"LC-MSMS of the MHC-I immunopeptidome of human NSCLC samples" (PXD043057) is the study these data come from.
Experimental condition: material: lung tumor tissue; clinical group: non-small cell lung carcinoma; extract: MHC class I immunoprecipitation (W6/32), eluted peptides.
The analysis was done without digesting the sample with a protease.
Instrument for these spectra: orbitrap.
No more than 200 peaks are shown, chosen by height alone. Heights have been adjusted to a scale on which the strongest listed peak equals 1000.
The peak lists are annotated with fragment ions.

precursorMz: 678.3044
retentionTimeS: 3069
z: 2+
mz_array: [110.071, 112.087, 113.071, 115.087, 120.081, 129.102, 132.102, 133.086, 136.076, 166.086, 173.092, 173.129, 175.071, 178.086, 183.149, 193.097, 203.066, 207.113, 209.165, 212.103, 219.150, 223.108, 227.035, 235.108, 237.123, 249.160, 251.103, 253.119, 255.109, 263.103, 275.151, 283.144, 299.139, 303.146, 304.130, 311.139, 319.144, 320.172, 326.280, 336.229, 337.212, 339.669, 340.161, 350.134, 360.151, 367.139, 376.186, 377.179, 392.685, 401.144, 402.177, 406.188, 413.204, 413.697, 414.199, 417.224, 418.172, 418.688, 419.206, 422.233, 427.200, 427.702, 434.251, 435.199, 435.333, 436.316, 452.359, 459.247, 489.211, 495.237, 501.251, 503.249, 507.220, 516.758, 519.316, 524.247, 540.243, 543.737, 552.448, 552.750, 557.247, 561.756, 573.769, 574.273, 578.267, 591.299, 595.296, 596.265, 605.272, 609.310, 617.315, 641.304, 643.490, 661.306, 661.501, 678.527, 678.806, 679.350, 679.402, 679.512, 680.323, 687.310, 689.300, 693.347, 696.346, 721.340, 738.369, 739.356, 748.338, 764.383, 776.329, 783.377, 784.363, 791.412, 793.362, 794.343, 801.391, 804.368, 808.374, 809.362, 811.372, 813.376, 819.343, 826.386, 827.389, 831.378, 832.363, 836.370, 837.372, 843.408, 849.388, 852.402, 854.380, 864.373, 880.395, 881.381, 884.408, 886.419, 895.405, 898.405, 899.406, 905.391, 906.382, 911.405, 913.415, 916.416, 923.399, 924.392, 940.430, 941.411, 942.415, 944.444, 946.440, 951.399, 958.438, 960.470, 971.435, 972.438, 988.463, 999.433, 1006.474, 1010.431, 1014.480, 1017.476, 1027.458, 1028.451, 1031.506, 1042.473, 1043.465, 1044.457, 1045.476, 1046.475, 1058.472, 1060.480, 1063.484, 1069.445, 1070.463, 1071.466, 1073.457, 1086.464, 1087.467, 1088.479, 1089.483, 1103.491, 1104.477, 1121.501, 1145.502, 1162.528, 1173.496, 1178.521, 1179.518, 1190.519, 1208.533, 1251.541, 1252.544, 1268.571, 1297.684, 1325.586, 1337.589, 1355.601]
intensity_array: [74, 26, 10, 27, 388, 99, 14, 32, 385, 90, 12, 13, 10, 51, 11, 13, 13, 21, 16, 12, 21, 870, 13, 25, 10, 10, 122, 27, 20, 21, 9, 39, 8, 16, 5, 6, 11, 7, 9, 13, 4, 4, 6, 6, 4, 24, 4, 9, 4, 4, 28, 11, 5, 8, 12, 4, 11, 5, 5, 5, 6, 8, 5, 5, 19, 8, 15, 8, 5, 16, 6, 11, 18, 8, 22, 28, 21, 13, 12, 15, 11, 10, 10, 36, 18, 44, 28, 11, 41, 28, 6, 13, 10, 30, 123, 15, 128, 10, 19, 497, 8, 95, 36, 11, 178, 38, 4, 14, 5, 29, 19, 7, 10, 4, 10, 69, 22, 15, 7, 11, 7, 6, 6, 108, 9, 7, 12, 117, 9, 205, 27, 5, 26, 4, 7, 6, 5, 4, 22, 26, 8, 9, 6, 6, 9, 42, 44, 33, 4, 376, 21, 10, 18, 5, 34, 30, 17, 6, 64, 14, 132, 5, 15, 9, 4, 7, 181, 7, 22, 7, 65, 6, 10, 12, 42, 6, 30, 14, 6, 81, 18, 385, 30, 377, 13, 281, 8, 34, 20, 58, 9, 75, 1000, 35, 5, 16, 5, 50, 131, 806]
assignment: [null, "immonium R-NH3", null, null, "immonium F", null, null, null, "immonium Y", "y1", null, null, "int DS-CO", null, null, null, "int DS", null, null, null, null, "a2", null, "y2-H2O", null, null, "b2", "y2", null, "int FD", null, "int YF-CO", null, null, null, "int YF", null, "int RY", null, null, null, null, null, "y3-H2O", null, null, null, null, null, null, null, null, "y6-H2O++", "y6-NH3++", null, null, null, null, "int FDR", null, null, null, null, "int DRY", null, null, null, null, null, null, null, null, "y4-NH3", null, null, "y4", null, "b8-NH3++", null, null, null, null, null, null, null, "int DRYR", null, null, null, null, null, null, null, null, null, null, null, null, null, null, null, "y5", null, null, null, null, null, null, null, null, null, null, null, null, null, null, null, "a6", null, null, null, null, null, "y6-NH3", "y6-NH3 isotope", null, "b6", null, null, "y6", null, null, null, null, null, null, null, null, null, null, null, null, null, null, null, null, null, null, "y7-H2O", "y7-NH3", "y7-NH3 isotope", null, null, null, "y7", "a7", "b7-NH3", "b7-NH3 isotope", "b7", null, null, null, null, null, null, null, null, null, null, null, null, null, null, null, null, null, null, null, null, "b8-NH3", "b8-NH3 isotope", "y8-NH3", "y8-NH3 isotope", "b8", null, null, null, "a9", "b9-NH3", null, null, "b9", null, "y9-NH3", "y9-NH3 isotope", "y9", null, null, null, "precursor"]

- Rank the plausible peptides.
  SYFDRYRDSF
Confidence: 99%

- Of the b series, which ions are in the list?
  b2, b6, b7, b8 and b9.